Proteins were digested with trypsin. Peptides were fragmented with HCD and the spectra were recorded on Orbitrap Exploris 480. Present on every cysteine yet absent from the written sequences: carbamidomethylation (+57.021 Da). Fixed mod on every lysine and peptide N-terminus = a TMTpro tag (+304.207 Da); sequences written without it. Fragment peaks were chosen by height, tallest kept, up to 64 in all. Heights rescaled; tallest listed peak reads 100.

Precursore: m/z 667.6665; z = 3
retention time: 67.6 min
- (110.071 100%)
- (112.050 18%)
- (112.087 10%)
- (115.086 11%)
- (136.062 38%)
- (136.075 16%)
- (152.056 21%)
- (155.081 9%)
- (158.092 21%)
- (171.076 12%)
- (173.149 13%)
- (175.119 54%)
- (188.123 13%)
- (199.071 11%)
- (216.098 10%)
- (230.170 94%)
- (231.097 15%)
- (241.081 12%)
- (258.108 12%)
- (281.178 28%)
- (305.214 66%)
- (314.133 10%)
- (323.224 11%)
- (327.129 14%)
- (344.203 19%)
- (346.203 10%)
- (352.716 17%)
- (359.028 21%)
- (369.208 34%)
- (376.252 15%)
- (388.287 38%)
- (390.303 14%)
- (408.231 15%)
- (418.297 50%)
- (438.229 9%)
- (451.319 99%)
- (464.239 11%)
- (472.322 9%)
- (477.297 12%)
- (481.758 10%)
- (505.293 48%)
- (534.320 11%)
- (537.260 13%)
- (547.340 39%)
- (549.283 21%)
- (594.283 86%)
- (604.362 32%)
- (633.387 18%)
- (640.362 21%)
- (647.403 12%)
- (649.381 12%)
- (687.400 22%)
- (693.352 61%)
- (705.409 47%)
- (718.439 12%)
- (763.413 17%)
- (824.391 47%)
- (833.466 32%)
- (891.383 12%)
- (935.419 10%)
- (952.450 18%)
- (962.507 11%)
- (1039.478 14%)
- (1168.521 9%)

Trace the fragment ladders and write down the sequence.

The neutral mass calculated from the precursor m/z 667.6665 and charge 3+ is 1999.978 Da.

y ions read from the C-terminal end; the starting point is water plus a proton (19.018):
y1 175.119: +156.101 = R
y? 537.260: +362.141 = a stretch of undetermined residues
y? 594.283: +57.023 = G
y? 693.352: +99.069 = V
y? 824.391: +131.039 = M
y? 952.450: +128.059 = Q
y? 1039.478: +87.028 = S
y? 1168.521: +129.043 = E
From the final y ion to the full peptide (MH+): 832.46 = a stretch of undetermined residues

b ions, from the N-terminus, starting at a proton (1.007):
b1 418.297: +417.290 = L/I with the terminal +304.21
b2 547.340: +129.043 = E
b3 604.362: +57.022 = G
b4 705.409: +101.047 = T
b5 833.466: +128.057 = Q
b6 962.507: +129.041 = E

Reading, N- to C-terminus: LEGTQESQMVG<gap 362.141>R (unresolved stretches are given as masses). Leu and Ile weigh the same, so both are written L.

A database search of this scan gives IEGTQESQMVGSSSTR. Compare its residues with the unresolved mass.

362.141: SSST, 362.144 by calculation
Total: 1999.981 Da calculated, 1999.978 Da from the precursor.

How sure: 99%
Peak identities: 112.087 = imm R-NH3; 158.092 = y1-NH3; 175.119 = y1; 305.214 = cleaved tag; 390.303 = a1; 418.297 = b1; 537.260 = y5; 547.340 = b2; 594.283 = y6; 604.362 = b3; 687.400 = b4-H2O; 693.352 = y7; 705.409 = b4; 824.391 = y8; 833.466 = b5; 935.419 = y9-NH3; 952.450 = y9; 962.507 = b6; 1039.478 = y10; 1168.521 = y11